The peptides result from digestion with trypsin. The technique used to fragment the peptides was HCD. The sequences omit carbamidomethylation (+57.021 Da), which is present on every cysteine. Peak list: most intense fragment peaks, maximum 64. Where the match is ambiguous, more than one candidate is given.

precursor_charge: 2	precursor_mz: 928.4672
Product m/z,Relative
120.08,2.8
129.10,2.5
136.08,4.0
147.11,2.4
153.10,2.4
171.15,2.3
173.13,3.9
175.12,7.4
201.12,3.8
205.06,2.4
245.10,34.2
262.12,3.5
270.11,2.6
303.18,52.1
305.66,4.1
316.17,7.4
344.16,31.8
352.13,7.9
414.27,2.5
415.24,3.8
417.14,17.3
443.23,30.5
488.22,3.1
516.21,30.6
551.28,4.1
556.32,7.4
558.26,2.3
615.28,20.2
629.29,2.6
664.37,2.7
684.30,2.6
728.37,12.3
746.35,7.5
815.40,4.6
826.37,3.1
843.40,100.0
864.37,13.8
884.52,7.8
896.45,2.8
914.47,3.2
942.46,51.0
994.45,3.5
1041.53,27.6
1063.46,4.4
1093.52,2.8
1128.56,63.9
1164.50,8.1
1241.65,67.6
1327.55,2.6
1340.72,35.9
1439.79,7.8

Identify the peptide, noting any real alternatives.
GDPM[+15.9949]VVLSVVPGAAEDQR
Confidence: 0.99

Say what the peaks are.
[(175.12, "y1"), (303.18, "y2"), (746.35, "y7"), (843.40, "y8"), (942.46, "y9"), (1041.53, "y10"), (1128.56, "y11"), (1241.65, "y12"), (1340.72, "y13"), (1439.79, "y14"), (270.11, "b3"), (417.14, "b4"), (516.21, "b5"), (615.28, "b6"), (728.37, "b7"), (815.40, "b8"), (914.47, "b9"), (826.37, "y8-17"), (551.28, "b6-64"), (664.37, "b7-64"), (896.45, "b9-18"), (488.22, "a5"), (173.13, "internal-LS-28"), (201.12, "internal-LS"), (245.10, "internal-PM[+15.9949]"), (344.16, "internal-PM[+15.9949]V"), (443.23, "internal-PM[+15.9949]VV"), (556.32, "internal-PM[+15.9949]VVL")]

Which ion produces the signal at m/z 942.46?
The m/z 942.46 peak is y9, meaning the last 9 residues (VPGAAEDQR), charge 1+.

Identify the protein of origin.
Thioredoxin domain-containing protein 15 (Txndc15, Q6P6J9), residues 74 to 91.

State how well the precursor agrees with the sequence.
The mass error is +2.8 ppm, as the calculated m/z is 928.4646.